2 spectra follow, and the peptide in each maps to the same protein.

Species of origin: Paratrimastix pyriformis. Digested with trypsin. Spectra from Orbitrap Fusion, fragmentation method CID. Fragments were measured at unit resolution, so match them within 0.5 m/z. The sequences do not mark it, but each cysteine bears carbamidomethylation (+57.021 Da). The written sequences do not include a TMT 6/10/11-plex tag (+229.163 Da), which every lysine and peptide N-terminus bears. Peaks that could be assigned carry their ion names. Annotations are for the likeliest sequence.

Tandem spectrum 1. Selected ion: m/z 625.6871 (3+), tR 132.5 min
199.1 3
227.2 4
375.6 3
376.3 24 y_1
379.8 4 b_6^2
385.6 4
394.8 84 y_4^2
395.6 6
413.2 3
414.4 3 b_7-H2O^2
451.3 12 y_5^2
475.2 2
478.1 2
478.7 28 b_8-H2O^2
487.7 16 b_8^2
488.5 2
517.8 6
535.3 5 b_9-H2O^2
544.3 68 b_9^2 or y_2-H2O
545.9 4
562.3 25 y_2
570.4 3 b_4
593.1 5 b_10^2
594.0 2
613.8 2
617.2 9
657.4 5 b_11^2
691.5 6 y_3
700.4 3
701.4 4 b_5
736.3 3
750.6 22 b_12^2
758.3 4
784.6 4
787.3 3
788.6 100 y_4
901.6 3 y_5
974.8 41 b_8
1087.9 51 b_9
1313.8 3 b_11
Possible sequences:
1) GIGLMGSELPEWK (confident, 99%)

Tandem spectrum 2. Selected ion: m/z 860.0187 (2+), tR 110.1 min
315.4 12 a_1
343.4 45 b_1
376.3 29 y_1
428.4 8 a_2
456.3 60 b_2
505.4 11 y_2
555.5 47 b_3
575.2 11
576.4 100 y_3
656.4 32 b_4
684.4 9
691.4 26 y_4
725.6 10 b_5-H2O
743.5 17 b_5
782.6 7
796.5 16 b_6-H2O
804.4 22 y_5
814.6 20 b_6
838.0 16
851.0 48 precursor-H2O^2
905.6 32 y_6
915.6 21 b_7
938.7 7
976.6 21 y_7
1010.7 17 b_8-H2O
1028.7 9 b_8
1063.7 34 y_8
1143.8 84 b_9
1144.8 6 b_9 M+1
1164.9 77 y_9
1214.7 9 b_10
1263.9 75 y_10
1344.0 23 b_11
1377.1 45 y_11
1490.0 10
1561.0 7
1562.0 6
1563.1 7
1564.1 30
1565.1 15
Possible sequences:
1) LIVTSATLDAEK (confident, 99%)

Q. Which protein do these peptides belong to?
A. RNA helicase (PAPYR_216, A0ABQ8UV61).

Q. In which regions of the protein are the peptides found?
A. GIGLMGSELPEWK (438-450), LIVTSATLDAEK (650-661).

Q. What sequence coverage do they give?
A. Covered: 25 of 1149 residues = 2%.